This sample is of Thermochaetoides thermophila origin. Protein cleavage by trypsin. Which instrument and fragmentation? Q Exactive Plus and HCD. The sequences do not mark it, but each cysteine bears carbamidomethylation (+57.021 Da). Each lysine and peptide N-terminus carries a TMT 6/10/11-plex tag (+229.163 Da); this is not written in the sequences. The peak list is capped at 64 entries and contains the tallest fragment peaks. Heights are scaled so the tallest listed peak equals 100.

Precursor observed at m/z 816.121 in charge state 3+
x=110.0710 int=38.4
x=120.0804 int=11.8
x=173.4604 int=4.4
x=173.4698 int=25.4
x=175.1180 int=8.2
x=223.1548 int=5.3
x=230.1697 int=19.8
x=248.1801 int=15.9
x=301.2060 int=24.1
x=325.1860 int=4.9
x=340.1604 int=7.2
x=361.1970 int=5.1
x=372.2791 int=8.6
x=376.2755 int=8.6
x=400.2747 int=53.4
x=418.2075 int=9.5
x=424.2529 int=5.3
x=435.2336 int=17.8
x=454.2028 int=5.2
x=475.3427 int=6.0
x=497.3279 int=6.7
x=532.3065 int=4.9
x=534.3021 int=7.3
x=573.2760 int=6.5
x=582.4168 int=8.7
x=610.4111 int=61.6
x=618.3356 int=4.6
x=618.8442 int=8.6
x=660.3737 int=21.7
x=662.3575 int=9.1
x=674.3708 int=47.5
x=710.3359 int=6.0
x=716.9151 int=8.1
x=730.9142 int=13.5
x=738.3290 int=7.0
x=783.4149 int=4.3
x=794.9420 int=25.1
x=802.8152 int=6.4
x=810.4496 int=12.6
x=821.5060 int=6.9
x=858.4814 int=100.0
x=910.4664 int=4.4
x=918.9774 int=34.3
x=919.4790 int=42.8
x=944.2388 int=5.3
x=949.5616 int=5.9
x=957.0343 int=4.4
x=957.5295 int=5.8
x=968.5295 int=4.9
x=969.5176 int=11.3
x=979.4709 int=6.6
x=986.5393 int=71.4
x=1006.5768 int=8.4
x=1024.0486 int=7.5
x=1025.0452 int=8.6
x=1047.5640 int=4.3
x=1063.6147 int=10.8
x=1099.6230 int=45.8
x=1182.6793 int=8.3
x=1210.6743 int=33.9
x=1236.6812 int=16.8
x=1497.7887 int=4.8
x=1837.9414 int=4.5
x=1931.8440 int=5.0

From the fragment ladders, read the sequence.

The precursor is at m/z 816.121, its charge is 3+, and its neutral mass is 2445.341 Da.

y ions in order from the C-terminus, measured from water plus a proton (19.018):
y1 175.1180: +156.1002 = R
y3 435.2336: +260.1156 = a gap (could be L/I + M(+15.99), or P + Y, in either order)
y4 534.3021: +99.0685 = V
y5 662.3575: +128.0554 = Q
y7 858.4814: +196.1239 = a gap (could be P + V, in either order)
y8 986.5393: +128.0579 = Q
y9 1099.6230: +113.0837 = L/I
y10 1236.6812: +137.0582 = H
y(n) 1497.7887: +261.1075 = a gap (could be F + N, in either order)
Whole peptide (MH+) minus the last y ion: 948.56 = an unread stretch

b series read N-terminus first; origin at a proton (1.007):
b1 301.2060: +300.1987 = A with the terminal +229.16
b2 400.2747: +99.0687 = V
b3 497.3279: +97.0532 = P
b4 610.4111: +113.0832 = L/I
b(n) 821.5060: +211.0949 = a gap (could be N + P, in either order)
b(n) 949.5616: +128.0556 = Q
b(n) 1006.5768: +57.0152 = G
b(n) 1063.6147: +57.0379 = G
b(n) 1210.6743: +147.0596 = F

The steps fix AVPL[211.0949 Da]QGGFHLQ[196.1239 Da]QV[260.1156 Da]R, where a mass stands for residues that they leave open. Mass does not tell L from I, so L stands for either.

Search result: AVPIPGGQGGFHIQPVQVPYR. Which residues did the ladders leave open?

- PGG: calculated 211.096, observed 211.0949
- PV: calculated 196.121, observed 196.1239
- PY: calculated 260.116, observed 260.1156
Whole peptide: calculated 2445.348 Da, measured 2445.341.

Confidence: 99%
Fragment matches: 110.07 imm H, 120.08 imm F, 175.12 y1, 230.17 cleaved tag, 301.21 b1, 325.19 QPV internal, 340.16 PGGQ internal, 372.28 a2, 400.27 b2, 418.21 y3-NH3, 424.25 PVQV internal, 435.23 y3, 454.20 PGGQGG internal, 497.33 b3, 534.30 y4, 582.42 a4, 610.41 b4, 618.84 y10++, 662.36 y5, 674.37 b12++, 730.91 b13++, 794.94 b14++, 810.45 parent-NH3+++, 821.51 b7, 858.48 y7, 910.47 y17-NH3++, 918.98 y17++, 919.48 y17++ isotope, 949.56 b8, 957.03 b17++, 957.53 b17++ isotope, 969.52 y8-NH3, 986.54 y8, 1006.58 b9, 1024.05 y19++, 1063.61 b10, 1099.62 y9, 1182.68 a11, 1210.67 b11, 1236.68 y10, 1497.79 y13